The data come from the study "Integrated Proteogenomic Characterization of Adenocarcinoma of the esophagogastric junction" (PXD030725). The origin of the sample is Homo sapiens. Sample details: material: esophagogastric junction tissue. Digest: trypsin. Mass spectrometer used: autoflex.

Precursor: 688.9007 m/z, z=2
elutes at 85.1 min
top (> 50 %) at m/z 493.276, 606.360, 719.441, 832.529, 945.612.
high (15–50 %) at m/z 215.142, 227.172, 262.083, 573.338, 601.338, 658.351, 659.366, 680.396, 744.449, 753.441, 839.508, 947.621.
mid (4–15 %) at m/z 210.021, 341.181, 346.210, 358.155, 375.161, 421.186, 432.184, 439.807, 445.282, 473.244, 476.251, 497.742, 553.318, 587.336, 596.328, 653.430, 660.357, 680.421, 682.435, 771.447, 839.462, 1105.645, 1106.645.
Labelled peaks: y3 +AQK = 346.21, y4 +F = 493.28, y5 +L = 606.36, y6 +L = 719.44, y7 +L = 832.53, y8 +L = 945.61, y9 +C(+57.02) = 1105.65, y9^2 = 553.32, b4 = 432.18, b6 +LL = 658.35, b7 +L = 771.45, y4-NH3 = 476.25, b7-H2O = 753.44, precursor-NH3^2 = 680.40, internal LLFA = 445.28, y9 13C = 1106.65
Best hit: GLTC(+57.02)LLLLFAQK - 99%
Elemental formula: C64H109N15O16S | Explained intensity: 60% | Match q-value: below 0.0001 | Order taken from the database: G1-T3, A10-K12